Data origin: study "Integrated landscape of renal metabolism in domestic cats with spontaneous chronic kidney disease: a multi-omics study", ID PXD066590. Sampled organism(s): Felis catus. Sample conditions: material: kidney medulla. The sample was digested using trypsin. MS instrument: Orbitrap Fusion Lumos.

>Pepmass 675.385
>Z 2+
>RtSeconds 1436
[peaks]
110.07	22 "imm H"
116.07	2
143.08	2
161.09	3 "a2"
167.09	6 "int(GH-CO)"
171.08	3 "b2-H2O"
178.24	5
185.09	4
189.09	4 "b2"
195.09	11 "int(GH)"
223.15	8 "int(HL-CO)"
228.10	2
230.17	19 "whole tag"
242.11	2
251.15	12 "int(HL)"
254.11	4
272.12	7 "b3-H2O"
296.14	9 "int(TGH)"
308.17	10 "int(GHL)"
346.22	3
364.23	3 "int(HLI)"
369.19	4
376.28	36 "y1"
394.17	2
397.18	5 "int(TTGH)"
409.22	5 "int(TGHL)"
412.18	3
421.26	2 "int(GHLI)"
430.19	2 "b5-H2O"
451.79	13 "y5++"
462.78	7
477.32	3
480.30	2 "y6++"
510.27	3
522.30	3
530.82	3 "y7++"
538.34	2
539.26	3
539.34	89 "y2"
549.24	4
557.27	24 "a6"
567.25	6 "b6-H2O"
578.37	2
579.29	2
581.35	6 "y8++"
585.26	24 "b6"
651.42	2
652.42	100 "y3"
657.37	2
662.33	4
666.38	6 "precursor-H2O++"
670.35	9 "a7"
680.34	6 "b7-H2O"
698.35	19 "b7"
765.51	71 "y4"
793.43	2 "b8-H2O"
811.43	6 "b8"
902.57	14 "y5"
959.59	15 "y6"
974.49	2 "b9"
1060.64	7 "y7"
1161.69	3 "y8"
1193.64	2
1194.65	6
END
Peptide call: STTTGHLIYK[TMT6plex] (high)
Chemical formula: C58[13C]4H101N14[15N]O18 | Share of listed intensity explained: 88% | Bonds covered: 8 of 9 | Observed mass: 1348.755 Da | Order taken from the database: S1-T2